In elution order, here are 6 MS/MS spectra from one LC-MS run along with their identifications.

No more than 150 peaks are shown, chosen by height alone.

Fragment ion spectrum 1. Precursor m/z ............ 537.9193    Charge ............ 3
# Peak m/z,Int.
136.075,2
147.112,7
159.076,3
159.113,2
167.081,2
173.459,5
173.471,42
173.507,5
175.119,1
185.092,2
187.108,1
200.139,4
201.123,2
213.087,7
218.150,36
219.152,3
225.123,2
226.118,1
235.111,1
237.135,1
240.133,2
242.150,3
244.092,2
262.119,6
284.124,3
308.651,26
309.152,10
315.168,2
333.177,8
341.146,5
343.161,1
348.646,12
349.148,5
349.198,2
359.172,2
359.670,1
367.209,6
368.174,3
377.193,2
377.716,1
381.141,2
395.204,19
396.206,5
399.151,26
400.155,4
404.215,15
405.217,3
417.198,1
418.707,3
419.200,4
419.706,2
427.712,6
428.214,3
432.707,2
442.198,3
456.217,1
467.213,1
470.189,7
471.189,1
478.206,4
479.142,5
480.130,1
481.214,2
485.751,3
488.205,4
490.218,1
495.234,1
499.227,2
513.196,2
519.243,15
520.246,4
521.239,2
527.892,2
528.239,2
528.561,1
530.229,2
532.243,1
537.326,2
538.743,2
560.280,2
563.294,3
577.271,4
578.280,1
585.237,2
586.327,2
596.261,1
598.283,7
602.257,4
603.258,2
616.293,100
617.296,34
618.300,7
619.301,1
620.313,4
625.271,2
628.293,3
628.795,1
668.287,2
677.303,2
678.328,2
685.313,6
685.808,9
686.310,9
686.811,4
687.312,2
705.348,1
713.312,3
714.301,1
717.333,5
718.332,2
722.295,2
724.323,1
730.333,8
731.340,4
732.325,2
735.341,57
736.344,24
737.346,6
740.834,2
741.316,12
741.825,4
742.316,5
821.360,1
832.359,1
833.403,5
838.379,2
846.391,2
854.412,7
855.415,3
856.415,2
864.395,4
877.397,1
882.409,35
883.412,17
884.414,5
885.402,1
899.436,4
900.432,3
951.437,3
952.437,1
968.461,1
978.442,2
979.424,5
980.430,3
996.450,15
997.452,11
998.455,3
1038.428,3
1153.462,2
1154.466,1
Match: GTVHPAGDFNPDADAK
ID confidence: very high
Competing matches: none found
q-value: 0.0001; Stretches of unproven order: G1-T2, V3-H4, P5-A6
Peaks accounted for:
y(1) 147.112
b(2) 159.076
internal PD-CO 185.092
y(2)-H2O 200.139
y(2)-NH3 201.123
internal PD 213.087
y(2) 218.150
y(2) isotope 219.152
internal PAG 226.118
internal VH 237.135
b(3)-H2O 240.133
internal AGD 244.092
internal FN 262.119
internal PDA 284.124
y(6)++ 308.651
y(6)++ isotope 309.152
y(3)-H2O 315.168
y(3) 333.177
internal PAGD 341.146
b(8)-H2O++ 359.172
a(4) 367.209
b(8)++ 368.174
b(4)-H2O 377.193
b(4) 395.204
b(4) isotope 396.206
internal PDAD 399.151
internal PDAD isotope 400.155
y(4) 404.215
y(4) isotope 405.217
b(9)-H2O++ 432.707
internal PDADA 470.189
internal PDADA isotope 471.189
y(9)-NH3++ 488.205
b(10)-NH3++ 490.218
y(5) 519.243
y(5) isotope 520.246
parent-NH3+++ 532.243
b(6) 563.294
b(12)-NH3++ 596.261
y(6)-H2O 598.283
internal PAGDFN 602.257
internal PAGDFN isotope 603.258
y(6) 616.293
y(6) isotope 617.296
y(6) 2nd isotope 618.300
y(6) 3rd isotope 619.301
b(7) 620.313
y(7)-NH3 713.312
b(8)-H2O 717.333
b(8)-H2O isotope 718.332
y(7) 730.333
y(7) isotope 731.340
b(8) 735.341
b(8) isotope 736.344
b(8) 2nd isotope 737.346
a(9) 854.412
a(9) isotope 855.415
a(9) 2nd isotope 856.415
b(9)-H2O 864.395
y(8) 877.397
b(9) 882.409
b(9) isotope 883.412
b(9) 2nd isotope 884.414
a(10) 968.461
b(10)-H2O 978.442
b(10)-NH3 979.424
b(10)-NH3 isotope 980.430
b(10) 996.450
b(10) isotope 997.452
b(10) 2nd isotope 998.455

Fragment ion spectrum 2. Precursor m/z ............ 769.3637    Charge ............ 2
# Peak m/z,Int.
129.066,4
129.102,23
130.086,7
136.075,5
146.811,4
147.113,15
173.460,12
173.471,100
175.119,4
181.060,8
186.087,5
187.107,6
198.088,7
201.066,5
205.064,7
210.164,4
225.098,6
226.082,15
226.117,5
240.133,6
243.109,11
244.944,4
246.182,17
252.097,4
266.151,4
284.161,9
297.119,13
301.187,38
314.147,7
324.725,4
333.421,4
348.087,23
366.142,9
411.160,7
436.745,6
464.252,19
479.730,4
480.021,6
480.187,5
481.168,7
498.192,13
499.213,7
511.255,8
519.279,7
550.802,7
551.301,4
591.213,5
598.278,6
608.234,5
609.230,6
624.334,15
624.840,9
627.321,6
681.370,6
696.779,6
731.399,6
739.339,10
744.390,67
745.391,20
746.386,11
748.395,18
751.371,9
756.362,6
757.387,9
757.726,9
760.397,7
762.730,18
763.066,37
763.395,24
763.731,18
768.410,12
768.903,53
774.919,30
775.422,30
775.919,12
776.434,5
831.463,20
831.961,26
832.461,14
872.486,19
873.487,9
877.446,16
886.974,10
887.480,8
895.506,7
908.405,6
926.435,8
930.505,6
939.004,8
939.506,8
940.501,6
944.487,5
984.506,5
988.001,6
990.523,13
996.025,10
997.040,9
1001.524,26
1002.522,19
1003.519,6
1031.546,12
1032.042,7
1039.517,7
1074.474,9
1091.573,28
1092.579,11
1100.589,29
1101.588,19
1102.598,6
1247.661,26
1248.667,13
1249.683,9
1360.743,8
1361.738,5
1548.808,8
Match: C[Carboxymethyl]ADVTLEGQVYPGK
ID confidence: very high
Competing matches: none found
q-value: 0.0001; Stretches of unproven order: C1-D3, G8-V10, P12-G13
Peaks accounted for:
y(1)-H2O 129.102
y(1)-NH3 130.086
Y immonium 136.075
y(1) 147.113
y(2)-NH3 187.107
a(2) 205.064
y(3)-NH3 284.161
y(3) 301.187
b(3) 348.087
y(4) 464.252
y(7) 748.395
y(8) 877.446
y(9) 990.523
b(10) 1074.474
y(10) 1091.573
y(10) isotope 1092.579
Further peaks fit a co-eluting peptide: QNANSQLSTLFVEKPQSGEVK, charge 3, m/z 768.73; its peaks: b(2) 243.109, y(2) 246.182, b(3) 314.147, y(5) 519.279, y(7) 744.390, b(7) 756.362, y(8) 872.486, y(9) 1001.524, y(10) 1100.589, y(11) 1247.661, y(12) 1360.743

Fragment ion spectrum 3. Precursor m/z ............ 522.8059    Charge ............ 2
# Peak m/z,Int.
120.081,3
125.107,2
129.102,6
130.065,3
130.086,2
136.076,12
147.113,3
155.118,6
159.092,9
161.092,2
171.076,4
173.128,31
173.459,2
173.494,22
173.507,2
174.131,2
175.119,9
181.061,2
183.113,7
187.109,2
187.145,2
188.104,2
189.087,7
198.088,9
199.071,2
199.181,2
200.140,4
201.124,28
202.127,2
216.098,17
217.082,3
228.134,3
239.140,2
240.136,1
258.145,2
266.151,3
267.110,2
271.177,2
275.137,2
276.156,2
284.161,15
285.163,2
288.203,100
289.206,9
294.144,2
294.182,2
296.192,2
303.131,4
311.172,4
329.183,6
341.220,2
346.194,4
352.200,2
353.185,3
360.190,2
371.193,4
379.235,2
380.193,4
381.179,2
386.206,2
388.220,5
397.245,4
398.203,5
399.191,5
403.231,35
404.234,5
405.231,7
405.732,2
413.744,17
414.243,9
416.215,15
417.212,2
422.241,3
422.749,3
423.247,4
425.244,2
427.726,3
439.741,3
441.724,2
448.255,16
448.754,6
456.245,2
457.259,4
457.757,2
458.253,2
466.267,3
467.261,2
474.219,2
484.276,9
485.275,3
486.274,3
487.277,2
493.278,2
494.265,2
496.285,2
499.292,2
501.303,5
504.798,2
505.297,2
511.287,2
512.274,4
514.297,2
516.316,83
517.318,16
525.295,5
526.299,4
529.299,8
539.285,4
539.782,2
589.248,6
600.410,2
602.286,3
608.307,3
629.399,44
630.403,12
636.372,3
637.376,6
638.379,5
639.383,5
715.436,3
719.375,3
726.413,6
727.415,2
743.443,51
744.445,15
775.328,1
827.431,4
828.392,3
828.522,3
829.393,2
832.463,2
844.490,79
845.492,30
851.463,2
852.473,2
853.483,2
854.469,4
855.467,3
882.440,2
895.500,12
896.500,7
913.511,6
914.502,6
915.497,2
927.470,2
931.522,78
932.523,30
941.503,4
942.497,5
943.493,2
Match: ISTNILDLR
ID confidence: very high
Competing matches: none found
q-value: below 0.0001; Stretches of unproven order: none
Peaks accounted for:
internal ST-CO 161.092
internal ST-H2O 171.076
a(2) 173.128
y(1) 175.119
b(2)-H2O 183.113
internal TN-CO 188.104
internal ST 189.087
internal TN-H2O 198.088
internal NI-CO 200.140
b(2) 201.124
b(2) isotope 202.127
internal TN 216.098
internal NI 228.134
y(2)-NH3 271.177
b(3)-H2O 284.161
b(3)-H2O isotope 285.163
y(2) 288.203
y(2) isotope 289.206
internal STN 303.131
internal TNI-H2O 311.172
internal TNI 329.183
internal NIL 341.220
y(3)-NH3 386.206
a(4) 388.220
b(4)-H2O 398.203
b(4)-NH3 399.191
y(3) 403.231
y(3) isotope 404.234
y(7)-H2O++ 413.744
y(7)-H2O++ isotope 414.243
b(4) 416.215
y(7)++ 422.749
internal NILD 456.245
y(8)-H2O++ 457.259
y(8)-H2O++ isotope 457.757
y(8)++ 466.267
y(4)-NH3 499.292
a(5) 501.303
b(5)-H2O 511.287
b(5)-NH3 512.274
parent-NH3++ 514.297
y(4) 516.316
y(4) isotope 517.318
b(5) 529.299
y(5) 629.399
y(5) isotope 630.403
y(6)-NH3 726.413
y(6)-NH3 isotope 727.415
y(6) 743.443
y(6) isotope 744.445
y(7) 844.490
y(7) isotope 845.492
y(8)-H2O 913.511
y(8)-NH3 914.502
y(8)-NH3 isotope 915.497
y(8) 931.522
y(8) isotope 932.523

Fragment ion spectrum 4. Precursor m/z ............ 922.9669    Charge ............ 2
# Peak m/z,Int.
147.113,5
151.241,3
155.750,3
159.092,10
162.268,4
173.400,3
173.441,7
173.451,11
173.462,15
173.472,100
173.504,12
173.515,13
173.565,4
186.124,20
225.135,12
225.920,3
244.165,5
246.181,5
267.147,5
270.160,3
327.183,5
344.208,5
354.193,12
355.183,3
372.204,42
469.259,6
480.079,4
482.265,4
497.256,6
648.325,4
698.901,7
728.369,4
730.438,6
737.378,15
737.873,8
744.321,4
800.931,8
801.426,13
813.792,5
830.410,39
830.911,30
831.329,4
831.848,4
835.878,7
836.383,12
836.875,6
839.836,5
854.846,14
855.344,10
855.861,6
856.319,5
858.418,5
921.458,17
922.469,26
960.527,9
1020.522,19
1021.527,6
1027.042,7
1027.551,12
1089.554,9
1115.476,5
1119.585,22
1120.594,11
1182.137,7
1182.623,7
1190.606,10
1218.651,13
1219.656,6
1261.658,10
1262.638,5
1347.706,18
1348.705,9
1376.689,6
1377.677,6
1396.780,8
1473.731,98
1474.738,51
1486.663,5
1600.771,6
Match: GKWPDATETELEELVK
ID confidence: very high
Competing matches: none found
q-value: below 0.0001; Stretches of unproven order: G1-K2, T9-E10, L11-E13
Peaks accounted for:
y(1) 147.113
W immonium 159.092
b(2) 186.124
y(2) 246.181
a(3) 344.208
b(3)-H2O 354.193
b(3)-NH3 355.183
b(3) 372.204
b(4) 469.259
y(13)-H2O++ 728.369
y(6) 730.438
y(13)++ 737.378
y(14)++ 830.410
y(14)++ isotope 830.911
y(8) 960.527
y(9) 1089.554
y(10) 1190.606
y(11) 1261.658
y(12) 1376.689
y(13) 1473.731
y(13) isotope 1474.738
b(13) 1486.663

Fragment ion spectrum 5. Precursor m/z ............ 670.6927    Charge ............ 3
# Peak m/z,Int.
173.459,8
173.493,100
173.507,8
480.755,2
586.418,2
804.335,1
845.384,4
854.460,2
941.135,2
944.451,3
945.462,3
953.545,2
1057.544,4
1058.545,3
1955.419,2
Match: QLSPDTVLVLVNC[Carboxymethyl]IYFK
ID confidence: high
Competing matches: none found
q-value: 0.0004; Stretches of unproven order: Q1-L8, N12-K17
Peaks accounted for:
y(6) 845.384
b(8) 854.460
y(7) 944.451
y(7) isotope 945.462
y(8) 1057.544
y(8) isotope 1058.545

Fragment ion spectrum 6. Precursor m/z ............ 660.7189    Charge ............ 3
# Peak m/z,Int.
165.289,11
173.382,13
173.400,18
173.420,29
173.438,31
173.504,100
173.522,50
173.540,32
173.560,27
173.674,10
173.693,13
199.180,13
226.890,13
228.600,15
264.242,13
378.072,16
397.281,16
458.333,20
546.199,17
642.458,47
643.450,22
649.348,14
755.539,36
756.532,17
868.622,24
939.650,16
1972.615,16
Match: LYNVEATSYALLALLVVK
ID confidence: high
Competing matches: none found
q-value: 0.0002; Stretches of unproven order: L1-A10, A13-L14, L15-K18
Peaks accounted for:
internal ALLV 397.281
y(4) 458.333
y(6) 642.458
y(7) 755.539
y(8) 868.622

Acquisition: Sample species: Sus scrofa. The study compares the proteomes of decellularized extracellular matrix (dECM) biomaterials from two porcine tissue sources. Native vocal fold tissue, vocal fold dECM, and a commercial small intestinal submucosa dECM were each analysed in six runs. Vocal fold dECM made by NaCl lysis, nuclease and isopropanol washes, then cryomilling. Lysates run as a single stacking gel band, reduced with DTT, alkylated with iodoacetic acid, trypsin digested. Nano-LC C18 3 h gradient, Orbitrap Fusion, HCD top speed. The sample: material: vocal fold; treatment: native (not decellularized). Enzymatic digestion was performed using trypsin. Instrument of acquisition: Orbitrap Fusion.